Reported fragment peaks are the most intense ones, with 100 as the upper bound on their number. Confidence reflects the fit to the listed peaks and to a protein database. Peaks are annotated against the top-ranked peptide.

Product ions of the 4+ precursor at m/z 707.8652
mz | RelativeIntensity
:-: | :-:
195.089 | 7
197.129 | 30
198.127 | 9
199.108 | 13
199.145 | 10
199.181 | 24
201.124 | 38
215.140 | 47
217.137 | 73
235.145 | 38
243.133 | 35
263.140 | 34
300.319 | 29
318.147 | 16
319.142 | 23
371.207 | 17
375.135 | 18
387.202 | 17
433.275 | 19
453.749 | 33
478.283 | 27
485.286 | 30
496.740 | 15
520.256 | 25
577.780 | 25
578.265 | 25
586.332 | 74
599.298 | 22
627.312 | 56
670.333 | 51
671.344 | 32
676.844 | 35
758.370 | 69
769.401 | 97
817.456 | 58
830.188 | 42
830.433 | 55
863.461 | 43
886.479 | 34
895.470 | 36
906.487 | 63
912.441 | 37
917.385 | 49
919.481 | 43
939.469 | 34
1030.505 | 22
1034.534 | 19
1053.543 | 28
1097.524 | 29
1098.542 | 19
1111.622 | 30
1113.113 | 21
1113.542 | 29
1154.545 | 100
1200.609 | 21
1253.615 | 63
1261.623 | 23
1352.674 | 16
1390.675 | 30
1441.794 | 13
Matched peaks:
1154.55 y11
769.40 b7
758.37 y14(2+)
1253.62 y12
627.31 y12(2+)
670.33 b6
912.44 y8
676.84 y13(2+)
886.48 b17-NH3(2+)
1097.52 y10
1053.54 b10
577.78 y11(2+)
319.14 int(GNF)
599.30 b5
1200.61 b11
433.28 y4
1352.67 y13
Proposed peptide: YQHGIAVIGNFLYVVGGQSNYDTKGK (confidence 0.90)
Chemical formula: C129H194N34O38
Precursor mass error: +0.8 ppm
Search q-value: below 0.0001
Neutral mass: 2827.432 Da

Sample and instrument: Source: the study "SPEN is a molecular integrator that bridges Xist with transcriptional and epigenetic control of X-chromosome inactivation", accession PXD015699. The material is from Mus musculus. Experimental condition: material: nuclear extract; extract: GFP-trap immunoprecipitate. The peptides come from proteins digested with trypsin. Which instrument and fragmentation? Q Exactive HF-X and HCD.